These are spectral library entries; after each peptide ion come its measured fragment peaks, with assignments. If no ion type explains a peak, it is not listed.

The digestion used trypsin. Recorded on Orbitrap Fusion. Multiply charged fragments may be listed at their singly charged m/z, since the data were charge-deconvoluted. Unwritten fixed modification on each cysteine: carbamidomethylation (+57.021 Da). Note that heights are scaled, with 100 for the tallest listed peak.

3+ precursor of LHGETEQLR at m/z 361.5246
	101.071(10) [immonium Q]
	102.055(40) [immonium E]
	110.071(73) [immonium H]
	112.087(9) [immonium R-NH3]
	158.092(21) [y1-NH3]
	175.119(100) [y1]
	223.157(12) [a2]
	251.150(41) [b2]
	288.203(56) [y2]
	308.172(10) [b3]
	399.237(20) [y3-NH3]
	416.263(29) [y3]
	437.212(7) [b4]
	520.254(5) [b5-H2O]
Match confidence: 99%

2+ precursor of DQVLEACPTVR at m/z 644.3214
	101.072(5) [immonium Q]
	102.056(3) [immonium E]
	175.119(18) [y1]
	216.099(6) [a2]
	226.083(7) [b2-H2O]
	227.067(12) [b2-NH3]
	244.093(100) [b2]
	315.165(3) [a3]
	343.161(28) [b3]
	455.257(3) [y4-NH3]
	472.289(11) [y4]
	632.319(15) [y5]
	703.357(33) [y6]
	832.398(38) [y7]
	945.487(38) [y8]
	1044.557(15) [y9]
Match confidence: 99%

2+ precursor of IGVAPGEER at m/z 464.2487
	102.055(6) [immonium E]
	143.118(60) [a2]
	171.113(38) [b2]
	175.119(23) [y1]
	228.134(4) [internal-GVA]
	270.180(21) [b3]
	304.161(14) [y2]
	490.225(6) [y4]
	570.251(7) [y5-NH3]
	587.278(100) [y5]
	658.312(37) [y6]
	814.401(43) [y8]
Match confidence: 99%